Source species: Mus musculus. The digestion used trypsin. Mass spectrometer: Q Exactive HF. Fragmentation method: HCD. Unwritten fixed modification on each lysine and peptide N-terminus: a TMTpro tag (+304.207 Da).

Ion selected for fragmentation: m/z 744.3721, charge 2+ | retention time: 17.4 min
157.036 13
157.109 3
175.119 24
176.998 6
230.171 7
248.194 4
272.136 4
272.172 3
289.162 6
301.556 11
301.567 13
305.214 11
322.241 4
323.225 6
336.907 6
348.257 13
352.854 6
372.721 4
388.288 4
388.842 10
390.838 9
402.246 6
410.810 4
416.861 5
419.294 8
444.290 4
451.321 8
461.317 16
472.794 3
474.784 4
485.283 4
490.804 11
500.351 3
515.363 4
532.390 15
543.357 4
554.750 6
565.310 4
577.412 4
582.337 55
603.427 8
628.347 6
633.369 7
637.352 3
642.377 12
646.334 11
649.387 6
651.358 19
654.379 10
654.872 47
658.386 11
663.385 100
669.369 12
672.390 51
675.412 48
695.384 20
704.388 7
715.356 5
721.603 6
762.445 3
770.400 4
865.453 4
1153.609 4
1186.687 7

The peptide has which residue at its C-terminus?
Arginine, written R.

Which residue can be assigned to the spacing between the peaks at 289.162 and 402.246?
Taking the difference yields 113.084, in agreement with leucine or isoleucine (L/I), residue mass 113.084.

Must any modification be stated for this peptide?
Modified: yes (phosphorylation on S4 and oxidation on M6).

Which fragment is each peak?
m/z 582.337: y5-CH4SO+
m/z 675.412: b3+
m/z 175.119: y1+
m/z 695.384: parent-H3PO4++
m/z 461.317: b1+
m/z 532.390: a2+
m/z 646.334: y5+
m/z 658.386: b3-NH3+
m/z 305.214: whole tag
m/z 402.246: y3+
m/z 289.162: y2+
m/z 715.356: y6-H3PO4+
m/z 272.136: y2-NH3+
m/z 372.721: b4-H3PO4++
m/z 485.283: y4-CH4SO+
m/z 543.357: b2-NH3+
m/z 157.109: y1-H2O+

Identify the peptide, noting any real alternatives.
1) RVDS(ph)PM(ox)LNR [99%]

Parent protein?
Serine/threonine-protein kinase BRSK2 (Brsk2, Q69Z98), residues 365 to 373.

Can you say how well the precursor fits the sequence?
By calculation the m/z is 744.3717, which means an error of +0.6 ppm.